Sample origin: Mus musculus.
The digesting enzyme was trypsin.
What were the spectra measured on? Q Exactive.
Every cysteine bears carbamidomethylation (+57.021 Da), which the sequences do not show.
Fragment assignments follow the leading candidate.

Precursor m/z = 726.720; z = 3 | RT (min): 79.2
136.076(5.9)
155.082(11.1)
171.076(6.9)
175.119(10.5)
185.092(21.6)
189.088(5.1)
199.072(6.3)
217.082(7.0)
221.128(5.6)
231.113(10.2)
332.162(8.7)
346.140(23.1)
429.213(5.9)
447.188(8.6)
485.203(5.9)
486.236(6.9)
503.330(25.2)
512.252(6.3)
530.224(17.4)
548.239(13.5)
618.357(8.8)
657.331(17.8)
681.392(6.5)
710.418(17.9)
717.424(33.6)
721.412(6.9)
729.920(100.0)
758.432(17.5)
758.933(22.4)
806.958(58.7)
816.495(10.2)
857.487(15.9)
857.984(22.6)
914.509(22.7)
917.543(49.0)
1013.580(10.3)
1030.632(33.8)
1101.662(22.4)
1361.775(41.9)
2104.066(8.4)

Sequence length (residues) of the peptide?
20 residues in total.

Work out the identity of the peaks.
175.119 is y1 | 503.330 is y4 | 618.357 is y5 | 717.424 is y6 | 816.495 is y7 | 917.543 is y8 | 1030.632 is y9 | 1101.662 is y10 | 1361.775 is y12 | 681.392 is y12(2+) | 729.920 is y13(2+) | 758.432 is y14(2+) | 806.958 is y15(2+) | 857.487 is y16(2+) | 217.082 is b2 | 721.412 is y13-NH3(2+) | 199.072 is b2-H2O | 346.140 is b3-H2O | 447.188 is b4-H2O | 548.239 is b5-H2O | 189.088 is a2 | 155.082 is internal-PG | 332.162 is internal-PYA | 429.213 is internal-PPYA | 512.252 is internal-PGPPY | 136.076 is immonium Y | 758.933 is y14(2+)+i | 857.984 is y16(2+)+i

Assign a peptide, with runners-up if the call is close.
#1 DTFTTPGPPYALTVVDVTKR	near certain, 99%

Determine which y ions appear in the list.
y1, y4, y5, y6, y7, y8, y9, y10, y12, y13, y14, y15 and y16.